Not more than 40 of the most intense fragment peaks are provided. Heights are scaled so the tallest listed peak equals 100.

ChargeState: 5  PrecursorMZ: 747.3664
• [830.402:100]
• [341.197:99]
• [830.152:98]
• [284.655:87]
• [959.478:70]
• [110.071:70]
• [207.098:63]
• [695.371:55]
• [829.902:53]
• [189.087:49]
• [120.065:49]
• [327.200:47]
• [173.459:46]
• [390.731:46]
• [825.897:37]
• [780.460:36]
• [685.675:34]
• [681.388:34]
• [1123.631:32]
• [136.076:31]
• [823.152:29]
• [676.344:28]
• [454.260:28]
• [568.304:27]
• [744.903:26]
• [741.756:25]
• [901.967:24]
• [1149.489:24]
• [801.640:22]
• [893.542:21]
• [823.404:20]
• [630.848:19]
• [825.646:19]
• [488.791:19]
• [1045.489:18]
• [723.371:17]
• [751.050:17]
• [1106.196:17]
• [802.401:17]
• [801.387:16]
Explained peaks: 341.197 (b4²⁺), 284.655 (b3²⁺), 959.478 (b15²⁺), 110.071 (imm H), 207.098 (y2), 695.371 (b10²⁺), 189.087 (y2-H2O), 120.065 (y1), 327.200 (int NIV), 390.731 (b5²⁺), 780.460 (b5), 685.675 (b16³⁺), 681.388 (b4), 1123.631 (b8), 136.076 (imm Y), 454.260 (b2), 568.304 (b3), 744.903 (b11²⁺), 901.967 (b14²⁺), 893.542 (b6), 630.848 (b9²⁺), 488.791 (b7-H2O²⁺), 1045.489 (y9), 723.371 (b17³⁺), 1106.196 (b26³⁺), 802.401 (y7)
Ranked matches: {"(tmt)-SHNIVITEHEVAQDDHLTQQYNEDRNPIST": "99%"}
Modified residues: a TMT 6/10/11-plex tag on the N-terminus | Error: -0.6 ppm | Backbone bonds with an ion: 18 of 29 | From protein: Semenogelin-2 (SEMG2, Q02383) | Specificity: one end was not made by the enzyme

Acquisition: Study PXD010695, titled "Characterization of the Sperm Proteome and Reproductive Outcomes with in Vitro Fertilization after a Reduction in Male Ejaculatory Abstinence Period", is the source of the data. Sample: Homo sapiens. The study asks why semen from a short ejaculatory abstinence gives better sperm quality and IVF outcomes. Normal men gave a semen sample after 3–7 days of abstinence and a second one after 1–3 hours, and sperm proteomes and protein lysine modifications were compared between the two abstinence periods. The sample: material: sperm from semen; clinical group: normal. The protein sample was treated with trypsin for digestion. Data were collected with HCD fragmentation on Orbitrap Fusion.